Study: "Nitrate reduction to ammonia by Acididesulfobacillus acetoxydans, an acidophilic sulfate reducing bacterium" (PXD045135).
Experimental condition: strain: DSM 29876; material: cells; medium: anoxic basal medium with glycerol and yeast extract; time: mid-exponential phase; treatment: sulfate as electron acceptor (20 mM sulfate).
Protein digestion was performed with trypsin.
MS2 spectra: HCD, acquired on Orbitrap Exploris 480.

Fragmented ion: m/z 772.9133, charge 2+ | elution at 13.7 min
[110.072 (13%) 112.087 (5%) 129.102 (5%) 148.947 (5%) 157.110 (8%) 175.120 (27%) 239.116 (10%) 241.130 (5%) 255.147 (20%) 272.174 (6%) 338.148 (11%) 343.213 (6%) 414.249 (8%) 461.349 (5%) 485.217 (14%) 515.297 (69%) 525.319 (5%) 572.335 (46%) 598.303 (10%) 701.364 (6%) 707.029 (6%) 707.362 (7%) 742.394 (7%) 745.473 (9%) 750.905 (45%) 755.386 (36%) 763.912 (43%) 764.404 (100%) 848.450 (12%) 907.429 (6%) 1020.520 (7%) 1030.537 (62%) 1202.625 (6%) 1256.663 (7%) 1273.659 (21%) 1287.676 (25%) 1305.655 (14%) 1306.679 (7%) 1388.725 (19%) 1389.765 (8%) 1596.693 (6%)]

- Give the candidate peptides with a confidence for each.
  RTPAVLYNDTAAPR
Conf.: secure, 99%
Other contenders: none

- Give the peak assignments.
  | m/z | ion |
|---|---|
| 112.087 | imm. R-NH3 |
| 157.110 | y1-H2O |
| 175.120 | y1 |
| 241.130 | b2-NH3 |
| 255.147 | y2-NH3 |
| 272.174 | y2 |
| 343.213 | y3 |
| 414.249 | y4 |
| 515.297 | y5 |
| 525.319 | b5 |
| 763.912 | parent-H2O²⁺ |
| 764.404 | parent-NH3²⁺ |
| 907.429 | y8 |
| 1020.520 | y9 |
| 1030.537 | b9 |
| 1202.625 | b11 |
| 1273.659 | b12 |
| 1287.676 | y12 |
| 1388.725 | y13 |

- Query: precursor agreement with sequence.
  The calculated value is m/z 772.9126, and the resulting error is +0.9 ppm.

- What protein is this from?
  Formylmethanofuran dehydrogenase subunit E (DEACI_1919, A0A8S0Y2V8), residues 142 to 155.

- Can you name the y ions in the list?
  y1, y2, y3, y4, y5, y8, y9, y12 and y13.

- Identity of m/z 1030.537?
  The peak at m/z 1030.537 is the ion b9, which here means the first 9 residues (RTPAVLYND), charge 1+.